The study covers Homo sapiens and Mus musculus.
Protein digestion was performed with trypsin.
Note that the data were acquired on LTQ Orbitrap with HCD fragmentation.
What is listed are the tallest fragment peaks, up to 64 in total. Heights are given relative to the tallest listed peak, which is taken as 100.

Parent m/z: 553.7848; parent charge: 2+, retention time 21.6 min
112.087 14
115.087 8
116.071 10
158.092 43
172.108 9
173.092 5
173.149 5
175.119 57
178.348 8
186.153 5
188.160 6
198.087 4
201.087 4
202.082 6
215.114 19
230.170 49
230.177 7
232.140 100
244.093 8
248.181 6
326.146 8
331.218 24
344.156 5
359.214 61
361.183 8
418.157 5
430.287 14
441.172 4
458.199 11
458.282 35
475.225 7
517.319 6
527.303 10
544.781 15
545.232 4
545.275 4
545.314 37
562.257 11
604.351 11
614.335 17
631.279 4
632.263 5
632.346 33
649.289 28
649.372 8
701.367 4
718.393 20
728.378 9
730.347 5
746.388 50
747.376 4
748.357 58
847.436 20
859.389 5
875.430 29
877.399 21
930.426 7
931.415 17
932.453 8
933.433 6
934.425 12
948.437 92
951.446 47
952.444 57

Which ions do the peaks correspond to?
175.12	y1 +R
232.14	y2 +G
361.18	y3 +E
475.23	y4 +N
562.26	y5 +S
649.29	y6 +S
748.36	y7 +V
359.21	b1 +(tmt)-E
458.28	b2 +V
545.31	b3 +S
632.35	b4 +S
746.39	b5 +N
875.43	b6 +E
932.45	b7 +G
158.09	y1-NH3
215.11	y2-NH3
344.16	y3-NH3
458.20	y4-NH3
545.23	y5-NH3
631.28	y6-H2O
632.26	y6-NH3
730.35	y7-H2O
527.30	b3-H2O
614.34	b4-H2O
728.38	b5-H2O
331.22	a1
430.29	a2
517.32	a3
604.35	a4
718.39	a5
847.44	a6
544.78	precursor-H2O²⁺
545.28	precursor-NH3²⁺
202.08	int. SN
244.09	int. NE
418.16	int. SSNE
112.09	R-NH3 immonium
230.17	whole tag

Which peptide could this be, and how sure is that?
  (tmt)-EVSSNEGR	confident, 99%